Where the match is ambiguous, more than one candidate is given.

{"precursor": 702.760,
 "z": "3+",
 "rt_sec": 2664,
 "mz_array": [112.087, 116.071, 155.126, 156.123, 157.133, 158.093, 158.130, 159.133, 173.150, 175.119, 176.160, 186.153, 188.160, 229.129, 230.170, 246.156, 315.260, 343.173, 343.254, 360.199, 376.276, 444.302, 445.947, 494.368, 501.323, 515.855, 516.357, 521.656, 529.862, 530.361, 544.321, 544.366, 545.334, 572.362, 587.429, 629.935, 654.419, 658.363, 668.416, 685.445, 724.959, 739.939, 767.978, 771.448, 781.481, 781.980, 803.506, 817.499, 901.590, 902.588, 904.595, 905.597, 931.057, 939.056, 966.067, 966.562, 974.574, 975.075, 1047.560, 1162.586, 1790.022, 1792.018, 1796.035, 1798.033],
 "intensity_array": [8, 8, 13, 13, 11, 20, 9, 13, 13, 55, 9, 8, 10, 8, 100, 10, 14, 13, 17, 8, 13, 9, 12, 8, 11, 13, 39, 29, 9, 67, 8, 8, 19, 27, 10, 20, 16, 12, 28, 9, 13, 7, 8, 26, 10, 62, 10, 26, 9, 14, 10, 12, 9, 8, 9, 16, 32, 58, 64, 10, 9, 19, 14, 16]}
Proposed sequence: [+229.1629]-K[+229.1629]K[+229.1629]DFELNALNAR
Confidence: 99%
Chemical formula: C86[13C]12H163N22[15N]3O25 | Calculated mass: 2105.2566 Da | Matched intensity: 47% | Species: Mus musculus | Residues the ladder does not order: F4-E5
Peak identities:
ion	m/z
Imm-R-NH3	112.09
y1-NH3	158.09
y1	175.12
y2-NH3	229.13
cleaved tag	230.17
y2	246.16
y3-NH3	343.17
y3	360.20
b3++	530.36
y5	544.32
b1	587.43
y6	658.36
b5++	668.42
b6++	724.96
y7	771.45
b7++	781.98
b8++	817.50
b10++	931.06
y9	1047.56
y10	1162.59

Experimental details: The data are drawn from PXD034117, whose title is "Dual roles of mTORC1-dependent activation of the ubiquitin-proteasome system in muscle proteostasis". Sampled organism(s): Mus musculus. Sample details: material: skeletal muscle. Protease for the digest: trypsin. Spectra from Q Exactive HF.